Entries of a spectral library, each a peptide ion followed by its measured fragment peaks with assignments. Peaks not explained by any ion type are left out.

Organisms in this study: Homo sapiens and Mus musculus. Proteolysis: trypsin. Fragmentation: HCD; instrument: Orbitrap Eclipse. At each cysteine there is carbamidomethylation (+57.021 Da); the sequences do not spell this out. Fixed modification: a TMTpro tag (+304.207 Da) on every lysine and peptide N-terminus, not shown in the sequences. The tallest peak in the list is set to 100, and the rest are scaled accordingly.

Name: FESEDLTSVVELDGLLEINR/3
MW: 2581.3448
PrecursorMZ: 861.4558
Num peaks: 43
120.081 4 Imm-F
175.119 13 y1+
187.108 3 int SV
197.128 5 int LT-H2O
199.071 3 int ES-H2O
201.123 11 int DL-CO
215.139 5 int LT
217.082 3 int ES
225.123 4 int EL-H2O
229.118 9 int DL
243.134 6 int EL
245.077 6 int ED
272.135 10 y2-NH3+
286.140 7 int LDG
289.162 7 y2+
305.215 4 intact tag
332.109 8 int SED
402.246 12 y3+
413.240 3 int GLLE
452.283 12 b1+
531.289 14 y4+
581.326 26 b2+
644.373 15 y5+
650.347 5 b3-H2O+
668.358 16 b3+
757.457 6 y6+
779.387 4 b4-H2O+
797.400 14 b4+
814.478 50 y7+
894.414 4 b5-H2O+
912.426 100 b5+
929.505 19 y8+
1025.510 15 b6+
1042.588 15 y9+
1108.546 4 b7-H2O+
1126.560 5 b7+
1153.619 4 y10-H2O+
1171.631 17 y10+
1195.579 22 b8-H2O+
1213.589 5 b8+
1270.698 18 y11+
1294.647 4 b9-H2O+
1456.797 5 y13+
Confidence: confident, 99%

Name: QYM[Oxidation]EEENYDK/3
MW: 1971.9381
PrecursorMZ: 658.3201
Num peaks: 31
136.076 54 Imm-Y
226.082 6 int EN-H2O
231.097 4 int EE-CO
241.082 16 int EE-H2O
244.093 3 int EN
259.075 3 int M[Oxidation]E-H2O
259.092 8 int EE
277.085 7 int M[Oxidation]E
305.215 25 intact tag
311.106 3 int YM[Oxidation]
405.278 15 a1+
433.273 100 b1+
440.148 2 int YM[Oxidation]E
451.320 58 y1+
548.336 3 y2-H2O+
566.347 55 y2+
568.342 23 a2+
579.310 3 b2-NH3+
596.336 86 b2+
679.373 15 b3-CH4SO+
729.410 15 y3+
743.372 20 b3+
808.416 10 b4-CH4SO+
826.426 3 y4-NH3+
843.453 7 y4+
872.413 13 b4+
937.458 8 b5-CH4SO+
955.470 3 y5-NH3+
972.494 3 y5+
1001.456 5 b5+
1066.501 4 b6-CH4SO+
Confidence: confident, 99%

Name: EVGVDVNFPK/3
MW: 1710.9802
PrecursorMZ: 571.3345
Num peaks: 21
120.081 35 Imm-F
157.097 4 int VG
187.108 16 int VD-CO
214.119 5 int VN
215.103 6 int VD
272.125 6 int GVD
274.691 23 y2++
305.215 16 intact tag
406.263 7 a1+
434.258 39 b1+
451.321 66 y1+
505.332 5 a2+
533.327 18 b2+
548.375 86 y2+
590.349 54 b3+
661.422 9 a4+
689.417 20 b4+
695.443 4 y3+
804.444 100 b5+
903.513 10 b6+
1017.556 11 b7+
Confidence: confident, 99%